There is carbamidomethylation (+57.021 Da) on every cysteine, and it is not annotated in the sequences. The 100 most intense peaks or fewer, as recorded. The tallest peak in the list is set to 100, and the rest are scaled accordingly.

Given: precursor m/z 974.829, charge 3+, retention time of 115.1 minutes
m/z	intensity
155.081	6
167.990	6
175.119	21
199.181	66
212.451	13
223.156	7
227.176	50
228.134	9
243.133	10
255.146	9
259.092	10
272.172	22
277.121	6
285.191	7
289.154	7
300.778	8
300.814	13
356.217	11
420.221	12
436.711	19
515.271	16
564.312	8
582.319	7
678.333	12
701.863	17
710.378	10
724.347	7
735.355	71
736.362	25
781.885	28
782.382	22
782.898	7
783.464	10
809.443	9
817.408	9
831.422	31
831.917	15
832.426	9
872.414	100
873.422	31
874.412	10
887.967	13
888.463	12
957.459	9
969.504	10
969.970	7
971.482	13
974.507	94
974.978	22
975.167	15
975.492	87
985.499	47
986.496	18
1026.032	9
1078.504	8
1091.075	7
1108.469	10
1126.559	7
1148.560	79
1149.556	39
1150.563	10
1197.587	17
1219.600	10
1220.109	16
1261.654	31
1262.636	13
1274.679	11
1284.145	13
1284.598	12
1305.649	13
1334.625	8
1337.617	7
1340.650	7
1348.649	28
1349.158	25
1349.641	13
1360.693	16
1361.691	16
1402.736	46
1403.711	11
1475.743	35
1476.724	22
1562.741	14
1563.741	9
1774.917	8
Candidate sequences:
#1 ILEEGMAARPEHIDVIYLHGYGWPR (0.99)
Modifications: none
Calculated monoisotopic mass: 2921.4647 Da
Intensity explained: 64%
Backbone bonds with an ion: 17 of 24
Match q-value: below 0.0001
Neutral mass: 2921.465 Da
What each peak is: y7 = 872.414; y9 = 1148.560; y6 = 735.355; a2 = 199.181; b2 = 227.176; y8 = 985.499; y9+i = 1149.556; y12 = 1475.743; y7+i = 873.422; b15(2+) = 831.422; y10 = 1261.654; b14(2+) = 781.885; y23(2+) = 1348.649; y6+i = 736.362; y23(2+)+i = 1349.158; b14(2+)+i = 782.382; y2 = 272.172; y1 = 175.119; y7(2+) = 436.711; y8+i = 986.496; b11 = 1197.587; y11 = 1360.693; y11+i = 1361.691; y4 = 515.271; y21(2+)+i = 1220.109; b15(2+)+i = 831.917; b14 = 1562.741; b9 = 971.482; y22(2+) = 1284.145; b16(2+) = 887.967; y5 = 678.333; b16(2+)+i = 888.463; b3 = 356.217; int EE = 259.092; int LE = 243.133; b17(2+) = 969.504; y21(2+) = 1219.600; y9+2i = 1150.563; b15(2+)+2i = 832.426; b14+i = 1563.741; y2-NH3 = 255.146; b18(2+) = 1026.032; b12 = 1334.625; b16 = 1774.917

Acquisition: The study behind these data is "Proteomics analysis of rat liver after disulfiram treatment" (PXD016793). Sample organism: Rattus norvegicus. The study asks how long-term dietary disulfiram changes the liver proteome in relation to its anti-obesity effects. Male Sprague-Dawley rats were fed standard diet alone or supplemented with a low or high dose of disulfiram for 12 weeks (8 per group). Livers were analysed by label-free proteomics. Enzyme: trypsin. These are HCD spectra acquired on Q Exactive.